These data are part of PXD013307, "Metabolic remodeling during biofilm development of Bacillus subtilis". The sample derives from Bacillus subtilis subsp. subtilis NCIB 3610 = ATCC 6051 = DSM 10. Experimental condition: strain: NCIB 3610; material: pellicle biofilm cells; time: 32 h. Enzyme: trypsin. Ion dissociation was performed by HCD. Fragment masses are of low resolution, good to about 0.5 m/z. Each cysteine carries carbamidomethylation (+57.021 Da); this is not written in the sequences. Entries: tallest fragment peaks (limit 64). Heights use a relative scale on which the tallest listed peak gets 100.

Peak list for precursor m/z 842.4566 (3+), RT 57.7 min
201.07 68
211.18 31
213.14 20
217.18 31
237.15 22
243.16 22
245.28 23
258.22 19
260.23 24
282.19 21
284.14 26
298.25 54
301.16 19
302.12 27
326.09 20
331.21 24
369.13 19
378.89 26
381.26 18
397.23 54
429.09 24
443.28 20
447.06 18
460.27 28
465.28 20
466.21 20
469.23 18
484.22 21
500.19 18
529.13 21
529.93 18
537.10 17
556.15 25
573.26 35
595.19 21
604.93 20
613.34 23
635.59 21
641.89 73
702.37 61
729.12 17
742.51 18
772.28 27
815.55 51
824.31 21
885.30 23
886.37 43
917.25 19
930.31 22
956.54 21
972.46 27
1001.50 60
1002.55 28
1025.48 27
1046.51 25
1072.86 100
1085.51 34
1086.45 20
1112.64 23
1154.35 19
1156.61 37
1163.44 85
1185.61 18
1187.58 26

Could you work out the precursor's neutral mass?
2524.348 Da = 3 × (m/z − 1.00728).

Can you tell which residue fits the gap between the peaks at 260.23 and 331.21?
The gap comes to 70.98. The residue that fits is alanine (A), residue mass 71.04.

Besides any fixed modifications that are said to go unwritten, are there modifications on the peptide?
No modifications to list.

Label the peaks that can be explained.
y2+ at 260.23 | y3+ at 331.21 | y4+ at 460.27 | y5+ at 573.26 | y6+ at 702.37 | y7+ at 815.55 | y8+ at 886.37 | y9+ at 1001.50 | y11+ at 1185.61 | y12++ at 641.89 | y21++ at 1112.64 | y22++ at 1163.44 | b2+ at 201.07 | b3+ at 302.12 | b4+ at 465.28 | b9+ at 972.46 | b10+ at 1085.51 | b11+ at 1156.61 | y2-NH3+ at 243.16 | b3-H2O+ at 284.14 | b12-H2O++ at 613.34 | y9+ isotope at 1002.55 | b10+ isotope at 1086.45

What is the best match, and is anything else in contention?
* TVTYIEAHGIASPLADAIEIEALK (prob. 0.99)

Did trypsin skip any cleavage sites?
The peptide contains none.

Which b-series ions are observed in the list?
b2, b3, b4, b9, b10 and b11.

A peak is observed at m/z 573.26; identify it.
The ion observed at m/z 573.26 is y5+. It represents the last 5 residues (IEALK), charge 1+.